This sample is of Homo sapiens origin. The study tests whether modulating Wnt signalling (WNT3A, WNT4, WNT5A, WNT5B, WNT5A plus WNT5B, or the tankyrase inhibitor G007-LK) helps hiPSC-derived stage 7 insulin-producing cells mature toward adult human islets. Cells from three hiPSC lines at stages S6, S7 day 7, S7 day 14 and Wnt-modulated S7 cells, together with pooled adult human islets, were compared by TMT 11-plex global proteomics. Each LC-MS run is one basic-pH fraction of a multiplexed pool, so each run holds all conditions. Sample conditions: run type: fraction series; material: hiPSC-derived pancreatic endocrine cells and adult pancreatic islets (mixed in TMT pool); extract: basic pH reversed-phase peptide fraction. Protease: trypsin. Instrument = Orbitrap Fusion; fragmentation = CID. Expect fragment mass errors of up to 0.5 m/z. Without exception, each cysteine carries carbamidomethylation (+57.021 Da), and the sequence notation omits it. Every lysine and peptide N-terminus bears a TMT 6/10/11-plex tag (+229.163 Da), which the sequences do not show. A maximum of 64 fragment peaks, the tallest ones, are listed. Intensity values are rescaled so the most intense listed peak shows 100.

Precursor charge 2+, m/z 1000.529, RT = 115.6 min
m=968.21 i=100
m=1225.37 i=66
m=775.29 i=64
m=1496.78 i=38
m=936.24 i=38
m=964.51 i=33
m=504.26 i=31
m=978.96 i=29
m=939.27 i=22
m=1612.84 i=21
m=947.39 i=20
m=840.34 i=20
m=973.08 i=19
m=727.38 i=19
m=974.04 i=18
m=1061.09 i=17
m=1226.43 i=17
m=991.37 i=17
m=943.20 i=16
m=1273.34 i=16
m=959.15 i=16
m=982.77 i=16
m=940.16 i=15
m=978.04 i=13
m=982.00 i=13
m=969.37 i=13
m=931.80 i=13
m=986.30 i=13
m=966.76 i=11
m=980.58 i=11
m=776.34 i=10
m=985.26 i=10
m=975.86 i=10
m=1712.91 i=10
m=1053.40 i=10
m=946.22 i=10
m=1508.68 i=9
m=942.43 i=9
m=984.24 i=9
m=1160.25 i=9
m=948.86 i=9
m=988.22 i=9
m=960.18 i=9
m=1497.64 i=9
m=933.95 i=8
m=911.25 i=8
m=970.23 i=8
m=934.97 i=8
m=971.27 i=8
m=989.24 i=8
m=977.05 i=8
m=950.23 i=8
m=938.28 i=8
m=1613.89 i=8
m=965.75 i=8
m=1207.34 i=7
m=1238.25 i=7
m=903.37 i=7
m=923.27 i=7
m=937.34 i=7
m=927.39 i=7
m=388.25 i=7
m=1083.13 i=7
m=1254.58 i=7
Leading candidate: GTPLELVNGDGVDSEIR
Assignment confidence: firm
Other possibilities: none found
Theoretical neutral mass: 1999.0425 Da
Explained intensity: 43%
Backbone bonds with an ion: 8 of 16
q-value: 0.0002
Order not shown by the fragments: G1-T2, P3-E5, G9-D10, G11-D13, S14-E15, I16-R17
Peak identities:
m=968.21 i=100 ?
m=1225.37 i=66 b10
m=775.29 i=64 y7
m=1496.78 i=38 b13
m=936.24 i=38 ?
m=964.51 i=33 ?
m=504.26 i=31 y4
m=978.96 i=29 ?
m=939.27 i=22 b7
m=1612.84 i=21 y15
m=947.39 i=20 y9
m=840.34 i=20 b6
m=973.08 i=19 ?
m=727.38 i=19 b5
m=974.04 i=18 ?
m=1061.09 i=17 ?
m=1226.43 i=17 b10 M+1
m=991.37 i=17 precursor-H2O²⁺
m=943.20 i=16 ?
m=1273.34 i=16 y12
m=959.15 i=16 ?
m=982.77 i=16 ?
m=940.16 i=15 b7 M+1
m=978.04 i=13 ?
m=982.00 i=13 ?
m=969.37 i=13 ?
m=931.80 i=13 ?
m=986.30 i=13 ?
m=966.76 i=11 ?
m=980.58 i=11 ?
m=776.34 i=10 y7 M+1
m=985.26 i=10 ?
m=975.86 i=10 ?
m=1712.91 i=10 b15
m=1053.40 i=10 b8
m=946.22 i=10 ?
m=1508.68 i=9 ?
m=942.43 i=9 ?
m=984.24 i=9 ?
m=1160.25 i=9 y11
m=948.86 i=9 ?
m=988.22 i=9 ?
m=960.18 i=9 ?
m=1497.64 i=9 b13 M+1
m=933.95 i=8 ?
m=911.25 i=8 ?
m=970.23 i=8 ?
m=934.97 i=8 ?
m=971.27 i=8 ?
m=989.24 i=8 ?
m=977.05 i=8 ?
m=950.23 i=8 ?
m=938.28 i=8 ?
m=1613.89 i=8 y15 M+1
m=965.75 i=8 ?
m=1207.34 i=7 b10-H2O
m=1238.25 i=7 ?
m=903.37 i=7 ?
m=923.27 i=7 ?
m=937.34 i=7 ?
m=927.39 i=7 ?
m=388.25 i=7 b2
m=1083.13 i=7 ?
m=1254.58 i=7 a11